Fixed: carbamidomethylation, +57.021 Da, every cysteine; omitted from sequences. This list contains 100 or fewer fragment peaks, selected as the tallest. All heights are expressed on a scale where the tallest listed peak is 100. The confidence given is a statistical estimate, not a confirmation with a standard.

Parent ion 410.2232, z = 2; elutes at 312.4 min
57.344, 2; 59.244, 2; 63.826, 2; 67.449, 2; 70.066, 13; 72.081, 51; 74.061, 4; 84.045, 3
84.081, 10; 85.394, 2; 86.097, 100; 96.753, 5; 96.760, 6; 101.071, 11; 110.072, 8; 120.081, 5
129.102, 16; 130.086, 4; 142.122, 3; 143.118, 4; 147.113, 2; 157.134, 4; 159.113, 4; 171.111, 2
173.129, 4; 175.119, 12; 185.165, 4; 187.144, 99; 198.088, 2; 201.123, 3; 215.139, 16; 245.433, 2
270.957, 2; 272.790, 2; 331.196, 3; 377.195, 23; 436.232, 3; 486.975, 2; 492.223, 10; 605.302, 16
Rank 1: TIIDAMR
Certainty: strong
Not ruled out: none
Modified residues: none; Elemental formula: C34H62N10O11S; Calculated monoisotopic mass: 818.4320 Da; Mass error: -0.2 ppm; Intensity explained: 60%; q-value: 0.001
Ions assigned:
- a1+, 74.06
- imm L/I, 86.10
- y1+, 175.12
- a2+, 187.14
- b2+, 215.14
- y3+, 377.20
- y4+, 492.22
- y5+, 605.30

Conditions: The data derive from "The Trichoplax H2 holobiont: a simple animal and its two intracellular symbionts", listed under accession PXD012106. organism=Trichoplax sp. H2. The sample: material: whole animals. Digestion enzyme: trypsin. Peptides were fragmented with HCD and the spectra were recorded on Q Exactive.